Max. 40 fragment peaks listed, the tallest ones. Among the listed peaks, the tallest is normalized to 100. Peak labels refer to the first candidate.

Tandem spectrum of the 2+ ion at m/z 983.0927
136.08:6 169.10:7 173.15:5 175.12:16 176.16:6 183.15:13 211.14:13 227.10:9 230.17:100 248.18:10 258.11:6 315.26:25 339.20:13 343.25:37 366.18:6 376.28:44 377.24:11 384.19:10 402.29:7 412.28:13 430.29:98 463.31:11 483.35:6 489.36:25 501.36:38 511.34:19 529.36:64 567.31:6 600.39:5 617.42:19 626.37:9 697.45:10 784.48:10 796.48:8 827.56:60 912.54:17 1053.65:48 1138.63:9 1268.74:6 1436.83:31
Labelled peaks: {"376.28": "y1 +K(tmt)", "489.36": "y2 +L", "617.42": "y3 +Q", "827.56": "y5 +PL", "1053.65": "y7 +PE", "1268.74": "y9 +SQ", "1436.83": "y11 +PA", "343.25": "b1 +(tmt)-I", "430.29": "b2 +S", "529.36": "b3 +V", "697.45": "b5 +PA", "784.48": "b6 +S", "912.54": "b7 +Q", "1138.63": "b9 +PE", "600.39": "y3-17", "412.28": "b2-18", "511.34": "b3-18", "315.26": "a1", "402.29": "a2", "501.36": "a3", "169.10": "internal PA", "183.15": "internal PL-28", "211.14": "internal PL", "227.10": "internal PE", "339.20": "internal PLQ", "384.19": "internal PASQ", "230.17": "cleaved tag"}
Best hit: (tmt)-ISVPASQPEPLQLK(tmt)
Confidence in the match: 0.99
Lower-ranked matches: -
Elemental formula: C84[13C]8H155N19[15N]2O25; Calculated mass: 1964.1712 Da; Matched intensity: 88%; Backbone bonds with an ion: 10 of 13; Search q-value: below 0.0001; Source protein: Biotin carboxylase (Synpcc7942_1451, Q31N88); Position in protein: 116-129; Taxon: Synechococcus elongatus; Observed mass: 1964.171 Da; Order not fixed by the main ion series: P4-A5, P8-E9, P10-L11

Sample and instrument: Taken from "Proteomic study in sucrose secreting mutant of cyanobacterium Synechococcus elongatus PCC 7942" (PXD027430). Organism of origin: Synechococcus elongatus PCC 7942 = FACHB-805. Proteomic analysis of a Synechococcus elongatus PCC 7942 strain engineered for inducible sucrose secretion, to see how sucrose export changes the proteome. Samples were TMT-labelled and pooled, so the single run holds several conditions mixed together. Recorded for this sample: strain: PCC 7942. The peptides result from digestion with trypsin. Measured on Q Exactive HF.